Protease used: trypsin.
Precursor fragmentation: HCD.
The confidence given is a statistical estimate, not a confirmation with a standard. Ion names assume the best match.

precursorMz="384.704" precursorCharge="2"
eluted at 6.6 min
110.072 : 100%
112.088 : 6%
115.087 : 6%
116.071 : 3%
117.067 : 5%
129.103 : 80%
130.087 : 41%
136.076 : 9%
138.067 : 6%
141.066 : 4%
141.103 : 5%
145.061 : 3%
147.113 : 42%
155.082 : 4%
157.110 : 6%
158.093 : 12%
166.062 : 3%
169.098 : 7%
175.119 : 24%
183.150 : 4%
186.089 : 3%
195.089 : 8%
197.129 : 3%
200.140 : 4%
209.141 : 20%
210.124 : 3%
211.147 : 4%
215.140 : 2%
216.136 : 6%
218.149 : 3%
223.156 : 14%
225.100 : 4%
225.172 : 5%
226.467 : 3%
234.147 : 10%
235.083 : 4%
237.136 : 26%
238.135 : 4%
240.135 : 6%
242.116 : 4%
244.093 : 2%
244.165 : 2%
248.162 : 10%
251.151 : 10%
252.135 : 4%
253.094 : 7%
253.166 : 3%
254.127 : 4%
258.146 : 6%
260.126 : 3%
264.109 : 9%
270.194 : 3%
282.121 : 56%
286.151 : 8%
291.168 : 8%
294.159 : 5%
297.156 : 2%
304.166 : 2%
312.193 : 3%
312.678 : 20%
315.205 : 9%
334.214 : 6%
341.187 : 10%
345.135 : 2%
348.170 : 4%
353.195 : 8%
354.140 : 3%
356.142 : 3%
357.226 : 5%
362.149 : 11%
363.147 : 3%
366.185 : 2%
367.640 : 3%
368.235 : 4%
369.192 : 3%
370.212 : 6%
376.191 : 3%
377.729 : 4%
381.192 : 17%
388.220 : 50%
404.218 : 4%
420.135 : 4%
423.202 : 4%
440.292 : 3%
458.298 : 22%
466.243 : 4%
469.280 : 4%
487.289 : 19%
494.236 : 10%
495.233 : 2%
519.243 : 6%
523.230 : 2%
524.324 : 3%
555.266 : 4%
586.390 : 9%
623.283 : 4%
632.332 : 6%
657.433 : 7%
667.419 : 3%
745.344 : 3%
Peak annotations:
- 147.113: y1 +K
- 234.147: y2 +S
- 291.168: y3 +G
- 388.220: y4 +P
- 487.289: y5 +V
- 312.678: y6²⁺ +H
- 341.187: y7²⁺ +G
- 145.061: b2 +SG
- 282.121: b3 +H
- 381.192: b4 +V
- 129.103: y1-H2O
- 130.087: y1-NH3
- 216.136: y2-H2O
- 370.212: y4-H2O
- 469.280: y5-H2O
- 304.166: y6-NH3²⁺
- 264.109: b3-H2O
- 117.067: a2
- 254.127: a3
- 353.195: a4
- 376.191: prec-NH3²⁺
- 155.082: PG internal
- 195.089: GH internal
- 197.129: VP internal
- 209.141: HV-CO internal
- 237.136: HV internal
- 242.116: PGS internal
- 294.159: GHV internal
- 110.072: H immonium
Best candidate: SGHVPGSK - very strong, 99%
Molecular formula: C32H53N11O11
Calculated mass: 767.3926 Da
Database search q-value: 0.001